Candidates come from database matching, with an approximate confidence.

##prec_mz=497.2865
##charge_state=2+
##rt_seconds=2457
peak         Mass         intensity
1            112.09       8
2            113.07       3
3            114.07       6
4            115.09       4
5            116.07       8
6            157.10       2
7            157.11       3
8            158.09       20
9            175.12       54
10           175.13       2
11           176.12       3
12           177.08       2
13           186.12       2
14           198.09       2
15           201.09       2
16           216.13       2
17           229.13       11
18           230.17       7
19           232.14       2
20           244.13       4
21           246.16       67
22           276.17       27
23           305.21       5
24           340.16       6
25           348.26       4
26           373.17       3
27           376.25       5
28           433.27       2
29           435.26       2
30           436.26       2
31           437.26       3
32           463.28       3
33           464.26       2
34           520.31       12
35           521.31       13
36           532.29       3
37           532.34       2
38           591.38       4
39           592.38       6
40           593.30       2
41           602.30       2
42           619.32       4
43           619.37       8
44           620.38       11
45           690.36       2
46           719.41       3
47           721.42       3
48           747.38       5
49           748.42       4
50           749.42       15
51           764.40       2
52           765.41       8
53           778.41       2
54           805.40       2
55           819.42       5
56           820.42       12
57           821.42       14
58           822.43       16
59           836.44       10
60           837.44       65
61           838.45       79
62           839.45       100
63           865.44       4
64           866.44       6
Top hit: [+304.2071]-ASGVEAR
Match probability: 98%
Modifications: a TMTpro tag on the N-terminus
Share of listed intensity explained: 30%
Cleavages seen: 6 of 6
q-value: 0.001
Protein match: Endoplasmic reticulum resident protein 29 (ERP29, P30040)
Organism: Homo sapiens
Observed mass: 992.558 Da
Identified fragments:
R-NH3 immonium: 112.09
y1-H2O: 157.11
y1-NH3: 158.09
y1: 175.12
y2-NH3: 229.13
int SGV: 244.13
y2: 246.16
intact tag: 305.21
a1: 348.26
int SGVE: 373.17
b1: 376.25
b2: 463.28
b3: 520.31
a4: 591.38
b4: 619.37
b5: 748.42

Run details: In terms of species, the sample is from Homo sapiens. Cleavage enzyme: trypsin. How were the spectra acquired? On Orbitrap Exploris 480, using HCD.